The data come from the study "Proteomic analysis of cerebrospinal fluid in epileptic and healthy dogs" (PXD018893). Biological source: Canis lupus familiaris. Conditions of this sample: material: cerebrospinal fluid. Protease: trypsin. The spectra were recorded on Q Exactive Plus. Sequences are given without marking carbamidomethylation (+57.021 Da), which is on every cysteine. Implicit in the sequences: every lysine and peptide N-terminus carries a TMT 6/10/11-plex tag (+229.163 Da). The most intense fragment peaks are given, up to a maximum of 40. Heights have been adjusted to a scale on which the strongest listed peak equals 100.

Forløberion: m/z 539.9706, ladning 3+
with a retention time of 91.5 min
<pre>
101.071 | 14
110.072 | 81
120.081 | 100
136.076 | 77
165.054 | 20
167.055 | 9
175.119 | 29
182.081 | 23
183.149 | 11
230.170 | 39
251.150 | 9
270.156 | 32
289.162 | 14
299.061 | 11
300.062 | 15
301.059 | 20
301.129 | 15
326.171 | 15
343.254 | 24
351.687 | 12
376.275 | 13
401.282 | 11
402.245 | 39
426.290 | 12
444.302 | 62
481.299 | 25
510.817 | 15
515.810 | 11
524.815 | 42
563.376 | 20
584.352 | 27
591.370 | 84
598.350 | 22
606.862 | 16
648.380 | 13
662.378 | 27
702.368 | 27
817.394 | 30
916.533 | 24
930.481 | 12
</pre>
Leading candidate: LTFPLDYHLNR
Certainty: very strong
Modifications: only the fixed ones | Molecular formula: C73[13C]4H117N18[15N]O19 | Intensity explained: 69% | Bond coverage: 10 of 10 | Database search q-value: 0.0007 | Measured neutral mass: 1616.890 Da
Identified fragments: 110.072 is immonium H, 120.081 is immonium F, 136.076 is immonium Y, 175.119 is y1, 230.170 is cleaved tag, 251.150 is int HL, 270.156 is y4^2, 289.162 is y2, 301.129 is int YH, 326.171 is int PLD, 343.254 is b1, 351.687 is y5^2, 402.245 is y3, 426.290 is b2-18, 444.302 is b2, 563.376 is a3, 591.370 is b3, 702.368 is y5, 817.394 is y6, 916.533 is b6, 930.481 is y7